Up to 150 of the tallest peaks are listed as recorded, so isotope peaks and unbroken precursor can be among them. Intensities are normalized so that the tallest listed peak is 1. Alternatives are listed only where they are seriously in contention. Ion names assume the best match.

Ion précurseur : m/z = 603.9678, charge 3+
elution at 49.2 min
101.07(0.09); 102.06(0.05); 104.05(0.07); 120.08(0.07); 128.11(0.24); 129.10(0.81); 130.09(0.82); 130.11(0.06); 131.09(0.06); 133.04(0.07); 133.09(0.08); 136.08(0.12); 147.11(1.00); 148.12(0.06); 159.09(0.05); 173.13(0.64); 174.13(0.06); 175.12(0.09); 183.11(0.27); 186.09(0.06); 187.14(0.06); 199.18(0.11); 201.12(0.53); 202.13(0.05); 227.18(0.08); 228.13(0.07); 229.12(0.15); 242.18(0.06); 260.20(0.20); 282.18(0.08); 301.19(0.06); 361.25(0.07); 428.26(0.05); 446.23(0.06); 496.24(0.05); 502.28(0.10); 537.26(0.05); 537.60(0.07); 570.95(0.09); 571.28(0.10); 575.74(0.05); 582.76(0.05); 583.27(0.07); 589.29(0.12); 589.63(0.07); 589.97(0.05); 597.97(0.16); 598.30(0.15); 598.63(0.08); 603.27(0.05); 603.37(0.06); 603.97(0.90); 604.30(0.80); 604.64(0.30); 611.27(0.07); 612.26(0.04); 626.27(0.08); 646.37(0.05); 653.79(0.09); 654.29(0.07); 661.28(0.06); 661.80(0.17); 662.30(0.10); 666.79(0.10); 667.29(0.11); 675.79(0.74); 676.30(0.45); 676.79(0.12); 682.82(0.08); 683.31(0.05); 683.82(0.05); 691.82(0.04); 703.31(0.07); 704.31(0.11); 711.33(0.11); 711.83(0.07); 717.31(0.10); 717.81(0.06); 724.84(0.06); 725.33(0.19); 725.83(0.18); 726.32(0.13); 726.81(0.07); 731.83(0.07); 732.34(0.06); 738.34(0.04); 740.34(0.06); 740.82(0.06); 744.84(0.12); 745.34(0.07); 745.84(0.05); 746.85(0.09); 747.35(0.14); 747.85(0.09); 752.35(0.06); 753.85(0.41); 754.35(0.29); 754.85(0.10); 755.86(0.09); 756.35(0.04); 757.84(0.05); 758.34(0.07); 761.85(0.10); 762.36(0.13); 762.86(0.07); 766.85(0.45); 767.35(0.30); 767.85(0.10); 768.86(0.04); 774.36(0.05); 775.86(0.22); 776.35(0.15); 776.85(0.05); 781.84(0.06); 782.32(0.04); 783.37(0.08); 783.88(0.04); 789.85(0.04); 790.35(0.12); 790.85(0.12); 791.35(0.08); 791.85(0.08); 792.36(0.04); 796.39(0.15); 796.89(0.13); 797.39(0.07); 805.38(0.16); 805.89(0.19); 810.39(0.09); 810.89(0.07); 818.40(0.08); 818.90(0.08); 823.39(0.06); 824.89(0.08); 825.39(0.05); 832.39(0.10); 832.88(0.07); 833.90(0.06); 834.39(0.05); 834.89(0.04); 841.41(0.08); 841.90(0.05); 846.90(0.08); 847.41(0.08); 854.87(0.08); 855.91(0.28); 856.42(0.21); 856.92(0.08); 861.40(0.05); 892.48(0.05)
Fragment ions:
147.11  y1
260.20  y2
361.25  y3
646.37  y6
691.82  y13(2+)
805.38  y15(2+)
537.26  y15(3+)
855.91  y16(2+)
570.95  y16(3+)
201.12  b2
428.26  b4
129.10  y1-18
130.09  y1-17
242.18  y2-18
682.82  y13-18(2+)
746.85  y14-18(2+)
747.35  y14-17(2+)
796.39  y15-18(2+)
846.90  y16-18(2+)
183.11  b2-18
282.18  b3-18
173.13  a2
597.97  precursor-18(3+)
603.97  precursor(3+)
101.07  Q immonium
102.06  E immonium
130.11  y1-18 iso1
131.09  y1-17 iso1
148.12  y1 iso1
174.13  a2 iso1
202.13  b2 iso1
537.60  y15(3+) iso1
571.28  y16(3+) iso1
598.30  precursor-18(3+) iso1
598.63  precursor-18(3+) iso2
604.30  precursor(3+) iso1
604.64  precursor(3+) iso2
747.85  y14-17(2+) iso1
796.89  y15-18(2+) iso1
797.39  y15-18(2+) iso2
805.89  y15(2+) iso1
847.41  y16-18(2+) iso1
856.42  y16(2+) iso1
856.92  y16(2+) iso2
Peptide call: VTVQQGSPVTEGEVTLK with a calcium ion in place of two protons (+37.947 Da); the site is not settled
ID confidence: 40%
Other contenders: -
Neutral mass: 1808.882 Da

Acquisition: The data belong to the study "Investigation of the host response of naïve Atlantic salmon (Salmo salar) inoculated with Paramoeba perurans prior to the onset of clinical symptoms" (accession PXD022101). The sample was taken from Salmo salar. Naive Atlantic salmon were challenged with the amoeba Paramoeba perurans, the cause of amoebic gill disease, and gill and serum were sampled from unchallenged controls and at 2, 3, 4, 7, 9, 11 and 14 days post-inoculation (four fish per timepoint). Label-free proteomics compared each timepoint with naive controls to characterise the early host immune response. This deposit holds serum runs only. The sample: material: blood serum. Proteolysis: trypsin. Note that the data were acquired on Q Exactive with HCD fragmentation.